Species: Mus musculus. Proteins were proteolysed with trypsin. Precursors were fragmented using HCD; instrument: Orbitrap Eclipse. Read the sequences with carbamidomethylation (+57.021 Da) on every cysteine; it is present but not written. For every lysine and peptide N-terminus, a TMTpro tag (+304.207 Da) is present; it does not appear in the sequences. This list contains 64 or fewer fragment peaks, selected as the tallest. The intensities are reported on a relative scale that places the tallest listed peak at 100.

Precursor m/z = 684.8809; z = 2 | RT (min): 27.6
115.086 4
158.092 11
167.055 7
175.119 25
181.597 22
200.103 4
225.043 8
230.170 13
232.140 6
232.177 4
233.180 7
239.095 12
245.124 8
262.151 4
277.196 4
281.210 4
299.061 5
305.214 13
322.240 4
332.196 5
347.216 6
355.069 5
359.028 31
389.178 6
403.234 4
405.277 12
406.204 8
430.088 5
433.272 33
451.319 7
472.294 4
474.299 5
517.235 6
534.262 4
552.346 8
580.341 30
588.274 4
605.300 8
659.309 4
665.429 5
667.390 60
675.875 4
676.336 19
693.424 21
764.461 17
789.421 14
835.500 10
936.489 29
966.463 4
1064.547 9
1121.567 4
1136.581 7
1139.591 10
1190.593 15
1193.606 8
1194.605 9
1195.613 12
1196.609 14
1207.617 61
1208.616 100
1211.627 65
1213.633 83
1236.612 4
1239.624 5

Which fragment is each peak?
y(1) = 175.119, y(2) = 262.151, y(4) = 406.204, y(5) = 534.262, y(6) = 605.300, y(7) = 676.336, y(8) = 789.421, y(9) = 936.489, b(1) = 433.272, b(2) = 580.341, b(3) = 693.424, b(4) = 764.461, b(5) = 835.500, y(1)-NH3 = 158.092, y(2)-NH3 = 245.124, y(4)-NH3 = 389.178, y(5)-NH3 = 517.235, y(6)-NH3 = 588.274, y(7)-NH3 = 659.309, a(1) = 405.277, a(2) = 552.346, a(3) = 665.429, p-H2O++ = 675.875, int(FIA) = 332.196, int(FIAA) = 403.234, intact tag = 305.214

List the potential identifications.
#1 QFIAAQGSSR | 0.99

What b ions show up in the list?
b1, b2, b3, b4 and b5.